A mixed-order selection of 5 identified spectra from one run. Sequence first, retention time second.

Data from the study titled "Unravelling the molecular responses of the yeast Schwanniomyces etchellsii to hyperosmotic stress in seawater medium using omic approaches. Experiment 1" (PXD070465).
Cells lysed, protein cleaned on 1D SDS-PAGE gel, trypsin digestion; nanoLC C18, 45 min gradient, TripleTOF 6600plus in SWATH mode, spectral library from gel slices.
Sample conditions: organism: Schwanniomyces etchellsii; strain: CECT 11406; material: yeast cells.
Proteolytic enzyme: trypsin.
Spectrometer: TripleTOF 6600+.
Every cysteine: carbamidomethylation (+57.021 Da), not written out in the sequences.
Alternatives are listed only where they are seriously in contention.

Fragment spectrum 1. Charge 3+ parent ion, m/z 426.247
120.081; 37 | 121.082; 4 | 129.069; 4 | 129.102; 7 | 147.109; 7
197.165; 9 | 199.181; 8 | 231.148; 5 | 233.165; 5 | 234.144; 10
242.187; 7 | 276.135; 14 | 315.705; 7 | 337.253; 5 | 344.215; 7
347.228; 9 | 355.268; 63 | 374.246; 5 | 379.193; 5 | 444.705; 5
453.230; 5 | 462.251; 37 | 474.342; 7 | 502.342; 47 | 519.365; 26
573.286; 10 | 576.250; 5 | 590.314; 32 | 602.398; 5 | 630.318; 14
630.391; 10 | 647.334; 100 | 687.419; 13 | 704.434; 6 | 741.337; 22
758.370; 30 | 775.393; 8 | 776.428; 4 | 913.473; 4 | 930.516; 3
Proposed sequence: KLIFQGQDLSK, 99%
Explained peaks:
| m/z | ion |
|---|---|
| 120.081 | immonium F |
| 129.102 | y1-H2O+ |
| 234.144 | y2+ |
| 242.187 | b2+ |
| 276.135 | int(FQ) |
| 315.705 | b5++ |
| 344.215 | b6++ |
| 347.228 | y3+ |
| 355.268 | b3+ |
| 374.246 | int(LIF) |
| 379.193 | y7-H2O++ |
| 453.230 | y8-NH3++ |
| 462.251 | y4+ |
| 474.342 | a4+ |
| 502.342 | b4+ |
| 573.286 | y5-NH3+ |
| 590.314 | y5+ |
| 602.398 | a5+ |
| 630.318 | y6-NH3+ |
| 630.391 | b5+ |
| 647.334 | y6+ |
| 687.419 | b6+ |
| 758.370 | y7-NH3+ |
| 775.393 | y7+ |
| 913.473 | b8-NH3+ |
| 930.516 | b8+ |
Eluted at 16.0 min

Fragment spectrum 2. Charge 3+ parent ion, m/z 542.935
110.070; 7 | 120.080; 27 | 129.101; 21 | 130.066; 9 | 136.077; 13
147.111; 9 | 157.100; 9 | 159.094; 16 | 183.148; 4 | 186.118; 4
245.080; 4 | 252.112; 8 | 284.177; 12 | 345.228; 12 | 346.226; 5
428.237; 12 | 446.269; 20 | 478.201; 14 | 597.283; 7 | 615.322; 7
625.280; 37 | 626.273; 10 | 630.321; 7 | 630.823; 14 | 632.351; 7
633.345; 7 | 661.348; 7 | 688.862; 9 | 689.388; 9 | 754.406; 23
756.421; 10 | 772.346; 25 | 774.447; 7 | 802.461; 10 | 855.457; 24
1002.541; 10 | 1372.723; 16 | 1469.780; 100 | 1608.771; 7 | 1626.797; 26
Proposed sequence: HNPEFFTDELLHK, 99%
Explained peaks:
| m/z | ion |
|---|---|
| 110.070 | immonium H |
| 120.080 | immonium F |
| 147.111 | y1+ |
| 252.112 | b2+ |
| 284.177 | y2+ |
| 428.237 | y7++ |
| 478.201 | b4+ |
| 597.283 | a5+ |
| 625.280 | b5+ |
| 630.823 | y10-H2O++ |
| 754.406 | y6+ |
| 772.346 | b6+ |
| 855.457 | y7+ |
| 1002.541 | y8+ |
| 1626.797 | prec+ |
Eluted at 21.6 min

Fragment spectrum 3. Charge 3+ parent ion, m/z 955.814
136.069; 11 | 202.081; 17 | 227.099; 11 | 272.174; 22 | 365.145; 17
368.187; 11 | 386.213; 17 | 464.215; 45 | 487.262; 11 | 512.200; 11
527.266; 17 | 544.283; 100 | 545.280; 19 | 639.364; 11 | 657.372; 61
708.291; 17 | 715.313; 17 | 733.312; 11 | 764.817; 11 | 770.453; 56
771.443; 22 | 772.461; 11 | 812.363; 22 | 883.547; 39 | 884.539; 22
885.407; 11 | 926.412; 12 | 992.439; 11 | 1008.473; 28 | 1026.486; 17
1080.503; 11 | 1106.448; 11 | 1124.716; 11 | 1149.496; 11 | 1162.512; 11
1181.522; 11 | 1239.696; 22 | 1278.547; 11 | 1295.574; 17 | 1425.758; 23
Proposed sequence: SNYVFNSTIDGIEDADQILLIGTNPR, 99%
Explained peaks:
| m/z | ion |
|---|---|
| 202.081 | b2+ |
| 272.174 | y2+ |
| 365.145 | b3+ |
| 386.213 | y3+ |
| 464.215 | b4+ |
| 487.262 | y4+ |
| 527.266 | y5-NH3+ |
| 544.283 | y5+ |
| 639.364 | y6-H2O+ |
| 657.372 | y6+ |
| 708.291 | b6-NH3+ |
| 770.453 | y7+ |
| 812.363 | b7+ |
| 883.547 | y8+ |
| 1008.473 | b9-H2O+ |
| 1026.486 | b9+ |
| 1181.522 | b11-NH3+ |
| 1239.696 | y11+ |
| 1425.758 | y13+ |
Eluted at 41.6 min

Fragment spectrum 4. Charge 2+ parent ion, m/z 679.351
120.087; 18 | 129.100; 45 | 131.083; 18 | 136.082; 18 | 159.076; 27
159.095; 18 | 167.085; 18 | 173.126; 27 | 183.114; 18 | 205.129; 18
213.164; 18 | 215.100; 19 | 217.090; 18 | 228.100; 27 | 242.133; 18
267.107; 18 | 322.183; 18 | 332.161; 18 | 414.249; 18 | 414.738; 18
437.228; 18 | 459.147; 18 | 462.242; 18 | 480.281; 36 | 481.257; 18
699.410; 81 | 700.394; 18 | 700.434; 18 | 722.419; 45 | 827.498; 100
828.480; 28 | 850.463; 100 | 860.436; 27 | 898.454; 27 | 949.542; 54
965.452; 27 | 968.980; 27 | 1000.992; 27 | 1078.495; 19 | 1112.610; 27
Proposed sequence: ASSYVQELSFVK, 99%
Explained peaks:
| m/z | ion |
|---|---|
| 131.083 | a2+ |
| 159.076 | b2+ |
| 228.100 | b3-H2O+ |
| 480.281 | y4+ |
| 722.419 | y6+ |
| 850.463 | y7+ |
| 949.542 | y8+ |
| 965.452 | b9+ |
| 1112.610 | y9+ |
Eluted at 24.8 min

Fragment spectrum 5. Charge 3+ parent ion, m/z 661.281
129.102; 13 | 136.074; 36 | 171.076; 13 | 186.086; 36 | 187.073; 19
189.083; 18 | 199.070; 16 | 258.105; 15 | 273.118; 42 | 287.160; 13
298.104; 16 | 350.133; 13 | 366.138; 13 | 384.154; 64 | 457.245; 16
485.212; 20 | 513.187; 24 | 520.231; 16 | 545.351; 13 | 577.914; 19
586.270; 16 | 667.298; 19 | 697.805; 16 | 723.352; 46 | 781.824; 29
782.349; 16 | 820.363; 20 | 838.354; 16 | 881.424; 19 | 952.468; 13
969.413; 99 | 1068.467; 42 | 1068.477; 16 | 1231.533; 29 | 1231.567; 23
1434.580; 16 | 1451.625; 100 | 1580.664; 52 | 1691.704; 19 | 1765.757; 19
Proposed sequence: ESGQEGYYVMDHEYFK, 99%
Explained peaks:
| m/z | ion |
|---|---|
| 129.102 | y1-H2O+ |
| 136.074 | immonium Y |
| 186.086 | int(GQ) |
| 199.070 | b2-H2O+ |
| 273.118 | int(SGQ) |
| 350.133 | int(EGY) |
| 384.154 | b4-H2O+ |
| 457.245 | y3+ |
| 485.212 | y7++ |
| 513.187 | b5-H2O+ |
| 697.805 | y10++ |
| 723.352 | y5+ |
| 781.824 | y12-H2O++ |
| 820.363 | y6-H2O+ |
| 969.413 | y7+ |
| 1068.477 | y8+ |
| 1231.533 | y9+ |
| 1434.580 | y11-NH3+ |
| 1451.625 | y11+ |
| 1580.664 | y12+ |
| 1691.704 | y13-NH3+ |
| 1765.757 | y14+ |
Eluted at 20.8 min